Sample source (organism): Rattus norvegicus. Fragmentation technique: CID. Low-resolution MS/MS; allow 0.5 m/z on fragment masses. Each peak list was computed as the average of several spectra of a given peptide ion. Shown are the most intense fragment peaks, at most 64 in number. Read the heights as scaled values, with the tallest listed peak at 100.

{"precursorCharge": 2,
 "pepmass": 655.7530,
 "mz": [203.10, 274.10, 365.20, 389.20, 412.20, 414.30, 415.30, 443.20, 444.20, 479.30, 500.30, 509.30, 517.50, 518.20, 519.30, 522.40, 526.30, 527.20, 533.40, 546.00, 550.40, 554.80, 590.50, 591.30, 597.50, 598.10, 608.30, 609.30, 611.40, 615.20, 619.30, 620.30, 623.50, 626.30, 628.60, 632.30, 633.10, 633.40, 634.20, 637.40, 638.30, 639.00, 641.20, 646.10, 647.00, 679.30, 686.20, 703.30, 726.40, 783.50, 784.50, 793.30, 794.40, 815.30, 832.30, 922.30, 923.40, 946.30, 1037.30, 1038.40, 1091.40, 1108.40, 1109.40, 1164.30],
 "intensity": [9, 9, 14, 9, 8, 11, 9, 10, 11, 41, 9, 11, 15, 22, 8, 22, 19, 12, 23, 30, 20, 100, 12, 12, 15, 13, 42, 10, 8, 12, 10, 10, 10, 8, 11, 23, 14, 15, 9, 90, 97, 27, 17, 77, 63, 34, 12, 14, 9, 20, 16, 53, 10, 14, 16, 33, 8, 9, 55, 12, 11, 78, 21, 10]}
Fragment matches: y3 at 365.20 | y4 at 479.30 | y5 at 608.30 | y6 at 679.30 | y7 at 793.30 | y8 at 922.30 | y9 at 1037.30 | y10 at 1108.40 | y10²⁺ at 554.80 | b2 at 203.10 | b3 at 274.10 | b4 at 389.20 | b5 at 518.20 | b6 at 632.30 | b7 at 703.30 | b8 at 832.30 | b9 at 946.30 | b11 at 1164.30 | y10-NH3 at 1091.40 | b6-NH3 at 615.20 | b7-NH3 at 686.20 | b8-NH3 at 815.30 | y5 13C at 609.30 | y7 13C at 794.40 | y8 13C at 923.40 | y9 13C at 1038.40 | y10 13C at 1109.40
Candidate peptides:
  CVADENAENCDK (prob. 99%)
Modifications: none
Order not fixed by the main ion series: C1-V2, C10-D11